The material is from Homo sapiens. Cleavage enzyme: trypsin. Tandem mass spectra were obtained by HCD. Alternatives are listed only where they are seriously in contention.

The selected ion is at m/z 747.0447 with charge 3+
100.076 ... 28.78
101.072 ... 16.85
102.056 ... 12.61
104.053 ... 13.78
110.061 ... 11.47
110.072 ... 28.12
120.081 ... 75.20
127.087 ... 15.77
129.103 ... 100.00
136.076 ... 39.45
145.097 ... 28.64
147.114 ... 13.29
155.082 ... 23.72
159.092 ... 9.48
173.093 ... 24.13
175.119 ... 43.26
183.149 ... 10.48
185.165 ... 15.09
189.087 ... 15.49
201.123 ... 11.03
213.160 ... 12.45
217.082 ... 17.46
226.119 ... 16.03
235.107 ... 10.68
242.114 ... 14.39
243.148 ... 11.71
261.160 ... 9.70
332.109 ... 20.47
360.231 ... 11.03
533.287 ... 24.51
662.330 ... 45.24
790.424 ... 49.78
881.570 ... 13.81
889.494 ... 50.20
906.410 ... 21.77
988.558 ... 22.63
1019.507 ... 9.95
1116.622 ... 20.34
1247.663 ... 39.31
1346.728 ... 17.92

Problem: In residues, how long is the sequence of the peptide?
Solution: Peptide length = 19 residues.

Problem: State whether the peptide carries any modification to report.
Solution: No, nothing to report.

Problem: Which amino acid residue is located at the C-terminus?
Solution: That is arginine (R).

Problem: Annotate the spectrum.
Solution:
| m/z | ion |
|---|---|
| 175.12 | y1 +R |
| 533.29 | y4 +QVM |
| 662.33 | y5 +E |
| 790.42 | y6 +K |
| 889.49 | y7 +V |
| 988.56 | y8 +V |
| 1116.62 | y9 +Q |
| 1247.66 | y10 +M |
| 1346.73 | y11 +V |
| 173.09 | b2 +AT |
| 155.08 | b2-18 |
| 242.11 | b3-18 |
| 145.10 | a2 |
| 189.09 | int(TS) |
| 217.08 | int(SE) |
| 332.11 | int(SED) |
| 101.07 | Q immonium |
| 102.06 | E immonium |
| 104.05 | M immonium |
| 120.08 | F immonium |

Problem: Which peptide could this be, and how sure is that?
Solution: ATSEDFNKVMQVVKEQVMR (confidence 0.99)

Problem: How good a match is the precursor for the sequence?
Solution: The m/z should be 747.0452 in theory, so the error is -0.6 ppm.